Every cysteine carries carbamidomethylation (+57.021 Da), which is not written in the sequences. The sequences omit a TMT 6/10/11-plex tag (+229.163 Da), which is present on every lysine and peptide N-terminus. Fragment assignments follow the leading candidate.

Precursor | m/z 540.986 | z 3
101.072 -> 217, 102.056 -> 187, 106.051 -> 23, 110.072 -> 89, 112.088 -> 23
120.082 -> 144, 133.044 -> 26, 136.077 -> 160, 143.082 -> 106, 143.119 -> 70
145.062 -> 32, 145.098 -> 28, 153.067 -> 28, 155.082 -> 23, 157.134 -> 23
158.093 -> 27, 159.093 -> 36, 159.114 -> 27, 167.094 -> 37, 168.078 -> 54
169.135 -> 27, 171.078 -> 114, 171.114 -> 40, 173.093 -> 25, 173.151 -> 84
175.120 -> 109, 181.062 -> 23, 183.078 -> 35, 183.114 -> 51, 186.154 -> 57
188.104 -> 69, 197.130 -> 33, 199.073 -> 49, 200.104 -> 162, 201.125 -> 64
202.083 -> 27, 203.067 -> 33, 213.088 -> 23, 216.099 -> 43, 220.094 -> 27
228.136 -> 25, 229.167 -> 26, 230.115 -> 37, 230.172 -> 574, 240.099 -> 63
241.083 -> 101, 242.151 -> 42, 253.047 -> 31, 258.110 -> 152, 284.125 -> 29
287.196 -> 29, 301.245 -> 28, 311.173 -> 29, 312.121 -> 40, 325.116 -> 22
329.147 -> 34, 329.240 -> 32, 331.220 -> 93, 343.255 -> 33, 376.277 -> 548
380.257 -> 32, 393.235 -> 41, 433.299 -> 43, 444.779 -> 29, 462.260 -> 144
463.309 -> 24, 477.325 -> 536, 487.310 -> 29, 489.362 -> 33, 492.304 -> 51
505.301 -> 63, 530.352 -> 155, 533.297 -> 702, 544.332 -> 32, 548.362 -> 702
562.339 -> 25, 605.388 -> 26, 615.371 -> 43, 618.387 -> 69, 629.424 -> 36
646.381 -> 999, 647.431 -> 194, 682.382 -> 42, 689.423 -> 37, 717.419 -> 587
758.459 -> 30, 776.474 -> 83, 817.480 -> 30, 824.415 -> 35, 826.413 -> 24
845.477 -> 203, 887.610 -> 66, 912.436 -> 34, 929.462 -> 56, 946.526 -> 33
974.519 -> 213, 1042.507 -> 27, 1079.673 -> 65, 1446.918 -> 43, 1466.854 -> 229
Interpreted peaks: 376.277: y1 +K | 477.325: y2 +T | 548.362: y3 +A | 647.431: y4 +V | 776.474: y5 +E | 331.220: b1 +T | 462.260: b2 +M | 533.297: b3 +A | 646.381: b4 +L | 717.419: b5 +A | 845.477: b6 +Q | 974.519: b7 +E | 530.352: y3-H2O | 629.424: y4-H2O | 758.459: y5-H2O | 505.301: a3 | 618.387: a4 | 689.423: a5 | 817.480: a6 | 946.526: a7 | 143.119: int(VA-CO) | 145.098: int(AT-CO) | 155.082: int(AT-H2O) | 171.114: int(VA) | 173.093: int(AT) | 200.104: int(AQ) | 230.115: int(QE-CO) | 240.099: int(QE-H2O) | 258.110: int(QE) | 329.147: int(AQE) | 101.072: immonium Q | 102.056: immonium E | 230.172: cleaved tag
Sequence: TMALAQEVATK
Certainty: almost certain
Modifications: only the fixed ones; Molecular formula: C65[13C]8H127N15[15N]2O21S; Theoretical neutral mass: 1619.9322 Da; Matched intensity: 69%; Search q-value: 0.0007; Source protein: Acetoacetyl-CoA reductase (phaB, P14697); Position in protein: 164-174; Order not shown by the fragments: none

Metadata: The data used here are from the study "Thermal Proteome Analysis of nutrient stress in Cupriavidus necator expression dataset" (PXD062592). Sample organism: Cupriavidus necator H16. Experimental condition: strain: H16; material: cells. Digested with trypsin. The instrument was Q Exactive. Multiply charged fragments may be listed at their singly charged m/z, since the data were charge-deconvoluted.